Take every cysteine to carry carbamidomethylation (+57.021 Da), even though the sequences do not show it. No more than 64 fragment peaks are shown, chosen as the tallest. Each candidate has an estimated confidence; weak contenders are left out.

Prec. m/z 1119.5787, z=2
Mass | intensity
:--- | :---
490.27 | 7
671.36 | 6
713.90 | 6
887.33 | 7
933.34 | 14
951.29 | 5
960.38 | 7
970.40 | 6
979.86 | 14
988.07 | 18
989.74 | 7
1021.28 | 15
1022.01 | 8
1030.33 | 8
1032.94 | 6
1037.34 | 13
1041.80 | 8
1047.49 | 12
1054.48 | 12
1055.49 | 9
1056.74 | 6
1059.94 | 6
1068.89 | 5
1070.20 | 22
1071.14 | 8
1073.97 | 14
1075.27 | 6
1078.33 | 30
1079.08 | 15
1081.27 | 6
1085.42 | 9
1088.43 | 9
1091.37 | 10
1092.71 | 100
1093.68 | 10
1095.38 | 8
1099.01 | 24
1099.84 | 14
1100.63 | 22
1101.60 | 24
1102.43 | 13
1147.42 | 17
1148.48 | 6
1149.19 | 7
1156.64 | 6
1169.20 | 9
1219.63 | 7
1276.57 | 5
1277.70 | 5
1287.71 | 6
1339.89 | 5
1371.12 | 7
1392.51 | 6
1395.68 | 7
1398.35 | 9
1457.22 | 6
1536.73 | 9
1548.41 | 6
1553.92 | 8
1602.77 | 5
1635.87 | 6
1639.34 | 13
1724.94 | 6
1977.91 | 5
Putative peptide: TLSVSDVFLETLSNELDLSR 90%
Chemical formula: C97H160N24O36 | Precursor error: +0.1 ppm | Matched intensity: 14% | Backbone bonds with an ion: 7 of 19 | Observed mass: 2237.143 Da | Residues whose order the peaks leave open: L2-V7, F8-L9, T11-L12, N14-L16, D17-R20
Fragment matches:
- 490.27: y(4)
- 933.34: y(8)
- 1147.42: y(10)
- 1276.57: y(11)
- 1536.73: y(13)
- 1068.89: y(19)++
- 1091.37: b(10)
- 1392.51: b(13)
- 1059.94: y(19)-H2O++
- 1287.71: b(12)-H2O
- 1148.48: y(10) isotope
- 1277.70: y(11) isotope

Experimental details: Peptides were produced with trypsin as the protease. Spectra were acquired by CID fragmentation. MS2 resolution: low (0.5 m/z tolerance).